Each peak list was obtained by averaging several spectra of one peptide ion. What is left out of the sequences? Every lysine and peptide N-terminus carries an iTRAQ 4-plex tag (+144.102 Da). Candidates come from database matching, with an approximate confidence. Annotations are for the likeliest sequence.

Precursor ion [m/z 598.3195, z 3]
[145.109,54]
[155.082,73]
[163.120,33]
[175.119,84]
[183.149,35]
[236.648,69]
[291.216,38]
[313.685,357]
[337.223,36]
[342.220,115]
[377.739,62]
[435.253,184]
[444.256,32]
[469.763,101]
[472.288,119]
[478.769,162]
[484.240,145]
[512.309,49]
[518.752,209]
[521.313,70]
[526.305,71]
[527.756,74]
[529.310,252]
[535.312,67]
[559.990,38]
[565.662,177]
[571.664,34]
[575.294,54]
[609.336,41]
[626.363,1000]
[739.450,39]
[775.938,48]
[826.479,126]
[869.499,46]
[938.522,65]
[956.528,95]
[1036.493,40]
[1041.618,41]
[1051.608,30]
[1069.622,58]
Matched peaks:
- y1, 175.119
- y4, 472.288
- y4++, 236.648
- y5, 529.310
- y6, 626.363
- y6++, 313.685
- y7, 739.450
- y8, 826.479
- b7++, 484.240
- b8++, 527.756
- y6-NH3, 609.336
- b5-H3PO4++, 342.220
- b6-H3PO4++, 377.739
- b7-H3PO4, 869.499
- b7-H3PO4++, 435.253
- b8-H3PO4, 956.528
- b8-H2O, 1036.493
- b8-H3PO4++, 478.769
- b8-H2O++, 518.752
- b9-H3PO4, 1069.622
- b9-H3PO4++, 535.312
- b9-H2O++, 575.294
- parent-H3PO4+++, 565.662
- PG internal, 155.082
- intact tag, 145.109
Possible identities:
1. LLRSS(+79.97)ADSLPGPISR 0.60
2. LLRS(+79.97)SADSLPGPISR 0.40
These differ only in where the modification sits.
Source protein: Nuclear receptor coactivator 5 (Ncoa5, Q91W39) | Protein positions: 374-388 | Taxon: Mus musculus

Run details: Sample organism: Mus musculus. Fragmentation type: HCD.